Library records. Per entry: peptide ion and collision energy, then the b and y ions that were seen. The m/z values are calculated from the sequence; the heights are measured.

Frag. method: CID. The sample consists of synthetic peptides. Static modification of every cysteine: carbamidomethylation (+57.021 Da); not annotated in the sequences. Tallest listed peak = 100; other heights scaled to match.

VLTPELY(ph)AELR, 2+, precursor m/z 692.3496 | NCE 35
213.160 : 2 <b2+>
288.203 : 4 <y2+>
314.207 : 9 <b3+>
488.283 : 2 <y4+>
535.750 : 100 <y8++>
540.303 : 1 <b5+>
586.273 : 61 <y9++>
642.815 : 2 <y10++>
653.387 : 3 <b6+>
731.312 : 5 <y5+>
844.396 : 4 <y6+>
896.417 : 1 <b7+>
973.439 : 1 <y7+>
1070.492 : 36 <y8+>
1096.496 : 2 <b9+>
1171.539 : 11 <y9+>
1209.580 : 1 <b10+>

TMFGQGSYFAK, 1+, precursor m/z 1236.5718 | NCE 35
365.218 : 6 <y3+>
380.164 : 5 <b3+>
437.185 : 4 <b4+>
528.282 : 27 <y4+>
565.244 : 10 <b5+>
615.314 : 23 <y5+>
622.265 : 13 <b6+>
672.335 : 59 <y6+>
709.297 : 2 <b7+>
800.394 : 11 <y7+>
857.415 : 81 <y8+>
872.361 : 9 <b8+>
1004.484 : 100 <y9+>
1019.429 : 18 <b9+>
1090.466 : 15 <b10+>
1135.524 : 13 <y10+>

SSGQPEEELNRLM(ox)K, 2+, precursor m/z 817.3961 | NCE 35
294.148 : 6 <y2+>
360.151 : 12 <b4+>
563.333 : 12 <y4+>
586.247 : 6 <b6+>
637.824 : 100 <y10++>
670.826 : 12 <b12++>
677.376 : 18 <y5+>
715.289 : 6 <b7+>
730.364 : 29 <y12++>
744.343 : 12 <b13++>
773.880 : 6 <y13++>
790.460 : 24 <y6+>
919.503 : 18 <y7+>
1048.546 : 18 <y8+>
1227.560 : 12 <b11+>
1274.641 : 76 <y10+>
1340.644 : 18 <b12+>

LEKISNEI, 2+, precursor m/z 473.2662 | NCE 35
243.134 : 57 <b2+>
261.145 : 5 <y2+>
343.198 : 13 <b6++>
352.203 : 42 <y6++>
371.229 : 7 <b3+>
375.187 : 2 <y3+>
407.719 : 100 <b7++>
416.724 : 48 <y7++>
462.219 : 6 <y4+>
575.304 : 31 <y5+>
685.388 : 44 <b6+>
703.398 : 80 <y6+>
814.430 : 11 <b7+>
832.441 : 17 <y7+>

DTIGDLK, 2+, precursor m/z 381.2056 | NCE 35
217.082 : 49 <b2+>
260.197 : 14 <y2+>
273.168 : 3 <y5++>
323.692 : 1 <y6++>
330.166 : 12 <b3+>
375.224 : 6 <y3+>
432.245 : 77 <y4+>
502.214 : 9 <b5+>
545.329 : 100 <y5+>
615.298 : 4 <b6+>

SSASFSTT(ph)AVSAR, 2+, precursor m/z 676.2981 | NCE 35
246.108 : 12 <b3+>
333.140 : 100 <b4+>
342.657 : 4 <y6++>
393.181 : 1 <y7++>
432.257 : 53 <y4+>
436.697 : 2 <y8++>
480.209 : 13 <b5+>
503.294 : 37 <y5+>
553.748 : 24 <y10++>
567.241 : 9 <b6+>
632.782 : 30 <y12++>
668.289 : 57 <b7+>
684.308 : 2 <y6+>
785.355 : 13 <y7+>
849.303 : 4 <b8+>
872.387 : 35 <y8+>
920.340 : 7 <b9+>
1019.408 : 45 <b10+>
1106.440 : 11 <b11+>
1177.477 : 5 <b12+>

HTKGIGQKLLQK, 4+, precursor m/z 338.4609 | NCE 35
147.113 : 20 <y1+>
184.108 : 5 <b3++>
194.631 : 14 <y3++>
212.619 : 5 <b4++>
239.114 : 20 <b2+>
241.470 : 2 <b7+++>
251.173 : 45 <y4++>
269.161 : 18 <b5++>
275.171 : 18 <y2+>
284.168 : 7 <b8+++>
297.672 : 9 <b6++>
309.871 : 32 <y8+++>
315.221 : 5 <y5++>
321.863 : 82 <b9+++>
359.557 : 20 <b10+++>
361.701 : 14 <b7++>
367.209 : 11 <b3+>
388.255 : 91 <y3+>
402.244 : 57 <b11+++>
405.259 : 39 <y11+++>
407.761 : 100 <y7++>
424.230 : 5 <b4+>
425.748 : 66 <b8++>
464.303 : 16 <y8++>
482.290 : 9 <b9++>
492.814 : 18 <y9++>
501.340 : 27 <y4+>
537.314 : 16 <b5+>
538.832 : 14 <b10++>
629.434 : 7 <y5+>

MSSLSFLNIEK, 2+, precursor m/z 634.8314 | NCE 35
219.080 : 9 <b2+>
276.155 : 8 <y2+>
306.112 : 5 <b3+>
389.239 : 9 <y3+>
419.196 : 9 <b4+>
503.282 : 36 <y4+>
506.228 : 9 <b5+>
525.795 : 7 <y9++>
569.311 : 3 <y10++>
616.366 : 47 <y5+>
653.296 : 3 <b6+>
763.435 : 48 <y6+>
766.380 : 9 <b7+>
850.467 : 100 <y7+>
880.423 : 3 <b8+>
963.551 : 18 <y8+>
993.507 : 8 <b9+>
1050.583 : 47 <y9+>
1122.550 : 9 <b10+>
1137.615 : 18 <y10+>

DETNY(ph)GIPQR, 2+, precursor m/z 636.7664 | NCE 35
245.077 : 2 <b2+>
400.230 : 100 <y3+>
513.314 : 2 <y4+>
514.732 : 16 <y8++>
570.336 : 12 <y5+>
579.253 : 2 <y9++>
703.197 : 8 <b5+>
760.219 : 3 <b6+>
813.365 : 4 <y6+>
873.303 : 40 <b7+>
927.408 : 3 <y7+>
1028.456 : 2 <y8+>
1098.414 : 1 <b9+>

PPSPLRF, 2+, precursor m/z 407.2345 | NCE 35
166.086 : 2 <y1+>
195.113 : 10 <b2+>
266.666 : 6 <y4++>
282.145 : 8 <b3+>
310.182 : 10 <y5++>
322.187 : 4 <y2+>
324.695 : 10 <b6++>
358.708 : 100 <y6++>
379.198 : 6 <b4+>
435.271 : 3 <y3+>
492.282 : 2 <b5+>
532.324 : 33 <y4+>
619.356 : 26 <y5+>
716.409 : 52 <y6+>